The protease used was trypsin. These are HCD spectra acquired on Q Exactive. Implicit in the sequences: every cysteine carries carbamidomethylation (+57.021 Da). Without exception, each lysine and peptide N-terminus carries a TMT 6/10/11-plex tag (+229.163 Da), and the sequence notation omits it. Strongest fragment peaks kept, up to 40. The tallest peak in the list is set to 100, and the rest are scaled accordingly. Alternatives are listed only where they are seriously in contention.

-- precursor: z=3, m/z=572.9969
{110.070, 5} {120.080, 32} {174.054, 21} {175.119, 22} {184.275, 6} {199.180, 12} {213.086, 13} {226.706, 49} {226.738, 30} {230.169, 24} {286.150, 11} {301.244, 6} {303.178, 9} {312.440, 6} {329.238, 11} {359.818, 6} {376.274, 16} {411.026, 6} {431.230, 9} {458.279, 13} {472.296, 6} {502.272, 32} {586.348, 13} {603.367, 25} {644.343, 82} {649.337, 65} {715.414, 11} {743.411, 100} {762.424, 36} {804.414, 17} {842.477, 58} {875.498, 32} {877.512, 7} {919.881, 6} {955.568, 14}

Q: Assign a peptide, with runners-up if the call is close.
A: VEDAVVLIFAQQR
Estimated probability: 0.99

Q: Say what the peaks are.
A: 120.080 is imm F, 175.119 is y1, 230.169 is whole tag, 286.150 is y2-NH3, 301.244 is a1, 303.178 is y2, 329.238 is b1, 431.230 is y3, 458.279 is b2, 502.272 is y4, 644.343 is b4, 649.337 is y5, 715.414 is a5, 743.411 is b5, 762.424 is y6, 842.477 is b6, 875.498 is y7, 955.568 is b7

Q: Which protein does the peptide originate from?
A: Coiled-coil domain-containing protein SCD2 (SCD2, Q8RWD5), residues 441 to 453; it is shared, with other genes numbering 2.

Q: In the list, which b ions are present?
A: b1, b2, b4, b5, b6 and b7.

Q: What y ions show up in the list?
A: y1, y2, y3, y4, y5, y6 and y7.

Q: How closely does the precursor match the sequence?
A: The error is -4.9 ppm relative to the theoretical m/z of 572.9997.